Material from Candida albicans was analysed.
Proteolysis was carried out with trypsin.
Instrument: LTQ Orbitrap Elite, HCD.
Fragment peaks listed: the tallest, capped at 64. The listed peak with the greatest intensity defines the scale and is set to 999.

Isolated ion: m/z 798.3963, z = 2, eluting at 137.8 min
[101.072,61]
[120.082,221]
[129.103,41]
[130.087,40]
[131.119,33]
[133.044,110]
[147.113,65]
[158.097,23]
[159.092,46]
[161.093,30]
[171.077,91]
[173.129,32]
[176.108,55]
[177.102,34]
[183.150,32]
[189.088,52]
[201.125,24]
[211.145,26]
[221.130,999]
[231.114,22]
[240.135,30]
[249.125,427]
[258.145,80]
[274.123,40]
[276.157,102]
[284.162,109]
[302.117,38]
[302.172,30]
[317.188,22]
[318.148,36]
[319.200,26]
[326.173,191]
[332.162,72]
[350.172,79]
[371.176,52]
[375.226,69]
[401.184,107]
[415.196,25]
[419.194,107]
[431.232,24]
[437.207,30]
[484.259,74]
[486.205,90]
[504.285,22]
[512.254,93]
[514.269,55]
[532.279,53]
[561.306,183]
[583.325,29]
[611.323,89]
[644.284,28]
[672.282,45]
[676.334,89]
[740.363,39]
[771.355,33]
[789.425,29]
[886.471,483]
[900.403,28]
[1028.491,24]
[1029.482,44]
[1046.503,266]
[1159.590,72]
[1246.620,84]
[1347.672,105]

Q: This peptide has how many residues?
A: 13 residues in total.

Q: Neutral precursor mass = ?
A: Computed: 1594.778 Da. Method: (m/z − 1.00728) × 2.

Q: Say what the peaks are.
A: y1 147.11; y2 276.16; y3 375.23; y4 561.31; y5 676.33; y6 789.43; y7 886.47; y8 1046.50; y9 1159.59; y10 1246.62; y11 1347.67; b2 249.13; b3 350.17; b4 437.21; y1-H2O 129.10; y1-NH3 130.09; y2-H2O 258.15; y8-H2O 1028.49; y8-NH3 1029.48; b2-H2O 231.11; b3-H2O 332.16; b4-H2O 419.19; b5-H2O 532.28; a2 221.13; int TS-CO 161.09; int TS-H2O 171.08; int SL-CO 173.13; int PL-CO 183.15; int TS 189.09; int SL 201.13; int PL 211.15; int LC(cam) 274.12; int TSL-H2O 284.16; int DW 302.12; int TSL 302.17; int PLD 326.17; int LC(cam)P 371.18; int DWV 401.18; int LC(cam)PL 484.26; int C(cam)PLD 486.21; int PLDW 512.25; int LDWV 514.27; int PLDWV 611.32; int PLDWVE 740.36; immonium F 120.08; immonium C(cam) 133.04; immonium W 159.09

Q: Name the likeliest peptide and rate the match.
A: TFTSLC(cam)PLDWVEK (confidence 0.99)

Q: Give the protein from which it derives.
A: Cytochrome c oxidase subunit (CAALFM_C604250WA, A0A1D8PQD5), residues 55 to 67.

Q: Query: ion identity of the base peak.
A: m/z 221.130 is assigned as a2, that is, the first 2 residues (TF), charge 1+, minus CO.

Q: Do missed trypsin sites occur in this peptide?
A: Zero.